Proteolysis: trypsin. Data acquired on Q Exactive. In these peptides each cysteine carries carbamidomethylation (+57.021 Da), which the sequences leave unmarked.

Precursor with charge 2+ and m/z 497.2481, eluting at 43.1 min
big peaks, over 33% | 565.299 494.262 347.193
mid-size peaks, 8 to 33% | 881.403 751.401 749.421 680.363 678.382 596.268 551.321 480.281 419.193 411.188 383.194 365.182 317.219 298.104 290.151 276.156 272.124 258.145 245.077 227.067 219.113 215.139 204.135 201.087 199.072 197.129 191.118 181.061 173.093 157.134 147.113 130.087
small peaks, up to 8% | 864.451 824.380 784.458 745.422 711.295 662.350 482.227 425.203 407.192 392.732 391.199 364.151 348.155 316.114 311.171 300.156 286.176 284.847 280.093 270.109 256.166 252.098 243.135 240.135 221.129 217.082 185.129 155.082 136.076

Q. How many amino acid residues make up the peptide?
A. Its length is 9 residues.

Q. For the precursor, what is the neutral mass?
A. Mass (neutral) 992.482 Da, computed as (m/z − 1.00728) × 2.

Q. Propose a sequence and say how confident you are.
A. EDAIAFAEK
Estimated confidence: 0.99

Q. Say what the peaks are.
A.
  147.113 y1
  276.156 y2
  347.193 y3
  494.262 y4
  565.299 y5
  678.382 y6
  749.421 y7
  864.451 y8
  245.077 b2
  316.114 b3
  130.087 y1-NH3
  258.145 y2-H2O
  227.067 b2-H2O
  298.104 b3-H2O
  411.188 b4-H2O
  482.227 b5-H2O
  217.082 a2
  157.134 int. AI-CO
  173.093 int. AE-CO
  185.129 int. AI
  191.118 int. AF-CO
  201.087 int. AE
  219.113 int. AF
  256.166 int. AIA
  290.151 int. AFA
  300.156 int. DAI
  348.155 int. FAE
  419.193 int. AFAE
Probably mixed in: LGLDYEER [z=2] - y4 596.268, y5 711.295, y6 824.380, y7 881.403